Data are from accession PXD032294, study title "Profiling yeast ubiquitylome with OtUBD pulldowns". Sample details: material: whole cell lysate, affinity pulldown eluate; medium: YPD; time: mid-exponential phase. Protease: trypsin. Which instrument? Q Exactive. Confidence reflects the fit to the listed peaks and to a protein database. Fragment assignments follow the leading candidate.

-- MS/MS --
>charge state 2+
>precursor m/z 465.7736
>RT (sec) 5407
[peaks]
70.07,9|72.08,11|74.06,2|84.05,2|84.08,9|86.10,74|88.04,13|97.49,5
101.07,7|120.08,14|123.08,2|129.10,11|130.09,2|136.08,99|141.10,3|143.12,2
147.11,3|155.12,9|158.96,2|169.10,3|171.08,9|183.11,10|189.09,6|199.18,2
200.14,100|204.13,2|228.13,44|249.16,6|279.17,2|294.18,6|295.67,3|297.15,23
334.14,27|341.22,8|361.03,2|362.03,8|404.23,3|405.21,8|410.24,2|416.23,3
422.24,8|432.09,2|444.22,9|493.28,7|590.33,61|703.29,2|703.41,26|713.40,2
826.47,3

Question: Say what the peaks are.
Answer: 147.11: y1 +K; 294.18: y2 +F; 422.24: y3 +Q; 493.28: y4 +A; 590.33: y5 +P; 295.67: y5(2+); 703.41: y6 +I; 228.13: b2 +NI; 341.22: b3 +I; 129.10: y1-18; 130.09: y1-17; 404.23: y3-18; 405.21: y3-17; 200.14: a2; 141.10: int. PA-28; 169.10: int. PA; 297.15: int. PAQ; 444.22: int. PAQF; 70.07: imm. P; 84.05: imm. Q-17; 84.08: imm. K-17; 86.10: imm. L/I; 101.07: imm. Q; 120.08: imm. F

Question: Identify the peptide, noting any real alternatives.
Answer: NIIPAQFK
Match probability: 99%

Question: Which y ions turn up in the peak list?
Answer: y1, y2, y3, y4, y5 and y6.

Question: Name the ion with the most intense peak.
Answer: m/z 200.14 = a2; the first 2 residues (NI), charge 1+, minus CO.

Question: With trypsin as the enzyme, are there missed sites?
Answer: No site was missed.

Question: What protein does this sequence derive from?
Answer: Eukaryotic translation initiation factor 3 subunit C (NIP1, P32497), residues 457 to 464.